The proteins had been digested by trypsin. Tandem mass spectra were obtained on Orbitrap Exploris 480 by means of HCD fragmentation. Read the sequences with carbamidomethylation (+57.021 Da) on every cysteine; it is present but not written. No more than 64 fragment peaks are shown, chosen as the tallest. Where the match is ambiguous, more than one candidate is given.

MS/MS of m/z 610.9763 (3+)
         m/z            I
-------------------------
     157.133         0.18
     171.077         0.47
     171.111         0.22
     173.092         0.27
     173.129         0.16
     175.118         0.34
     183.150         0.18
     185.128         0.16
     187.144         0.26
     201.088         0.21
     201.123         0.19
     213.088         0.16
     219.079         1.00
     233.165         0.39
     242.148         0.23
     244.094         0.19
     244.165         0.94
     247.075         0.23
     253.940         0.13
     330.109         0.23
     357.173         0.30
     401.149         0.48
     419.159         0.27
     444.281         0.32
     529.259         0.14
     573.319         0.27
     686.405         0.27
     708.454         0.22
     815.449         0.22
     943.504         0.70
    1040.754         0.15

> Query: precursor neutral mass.
1829.907 Da, found by subtracting 1.00728 from the m/z and multiplying the difference by 3.

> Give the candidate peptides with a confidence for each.
DMTALQDIGAELESLPK
Estimated probability: 0.99

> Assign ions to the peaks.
{"internal-AL-CO": 157.133, "internal-IG": 171.111, "internal-TA": 173.092, "internal-SL-CO": 173.129, "internal-AL": 185.128, "internal-AE": 201.088, "internal-SL": 201.123, "a(2)": 219.079, "internal-LQ": 242.148, "internal-QD": 244.094, "y(2)": 244.165, "b(2)": 247.075, "b(3)-H2O": 330.109, "internal-LQD": 357.173, "b(4)-H2O": 401.149, "b(4)": 419.159, "y(4)": 444.281, "y(5)": 573.319, "y(6)": 686.405, "y(7)": 815.449, "y(9)": 943.504}